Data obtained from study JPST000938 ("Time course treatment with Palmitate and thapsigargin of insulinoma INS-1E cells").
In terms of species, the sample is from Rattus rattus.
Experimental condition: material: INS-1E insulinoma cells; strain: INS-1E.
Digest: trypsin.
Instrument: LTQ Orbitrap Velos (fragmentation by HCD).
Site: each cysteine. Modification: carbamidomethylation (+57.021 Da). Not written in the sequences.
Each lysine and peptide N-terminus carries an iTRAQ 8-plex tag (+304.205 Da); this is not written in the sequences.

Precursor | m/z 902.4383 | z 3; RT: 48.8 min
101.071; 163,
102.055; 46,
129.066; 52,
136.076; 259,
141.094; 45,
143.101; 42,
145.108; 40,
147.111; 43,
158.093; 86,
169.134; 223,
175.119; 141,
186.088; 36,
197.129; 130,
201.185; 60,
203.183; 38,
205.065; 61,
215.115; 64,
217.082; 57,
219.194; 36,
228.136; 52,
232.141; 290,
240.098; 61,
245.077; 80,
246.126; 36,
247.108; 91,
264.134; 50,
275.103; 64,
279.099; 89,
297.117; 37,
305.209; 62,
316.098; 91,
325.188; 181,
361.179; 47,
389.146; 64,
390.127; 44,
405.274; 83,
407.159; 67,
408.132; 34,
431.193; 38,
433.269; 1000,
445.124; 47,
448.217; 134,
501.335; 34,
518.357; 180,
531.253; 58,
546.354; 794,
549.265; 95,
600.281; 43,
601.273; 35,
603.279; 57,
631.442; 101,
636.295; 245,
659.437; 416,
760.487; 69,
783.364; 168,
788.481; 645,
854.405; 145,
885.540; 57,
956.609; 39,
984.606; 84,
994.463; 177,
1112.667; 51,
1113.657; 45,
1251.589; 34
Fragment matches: 175.119: y_1; 232.141: y_2; 361.179: y_3; 448.217: y_4; 549.265: y_5; 636.295: y_6; 783.364: y_7; 854.405: y_8; 433.269: b_1; 546.354: b_2; 659.437: b_3; 788.481: b_4; 885.540: b_5; 984.606: b_6; 1112.667: b_7; 158.093: y_1-NH3; 215.115: y_2-NH3; 431.193: y_4-NH3; 531.253: y_5-H2O; 994.463: y_10-CH4SO; 405.274: a_1; 518.357: a_2; 631.442: a_3; 760.487: a_4; 956.609: a_6; 169.134: internal PV-CO; 186.088: internal QG; 197.129: internal PV; 205.065: internal GM(ox); 217.082: internal SE; 228.136: internal VQ; 245.077: internal DE; 279.099: internal YD; 325.188: internal PVQ; 407.159: internal QYD; 603.279: internal PVQYD; 101.071: immonium Q; 102.055: immonium E; 136.076: immonium Y; 305.209: tag ion; 1113.657: b_7 iso1
Suggested sequence: QLIEPVQYDEQGM(ox)AFSTSEGR (very high)
Modified residues: oxidation on M13
Molecular formula: C109[13C]7H181N30[15N]O41S
Error: -1.0 ppm
Share of listed intensity explained: 86%
Cleavages seen: 15 of 20
Order not fixed by the main ion series: Y8-M13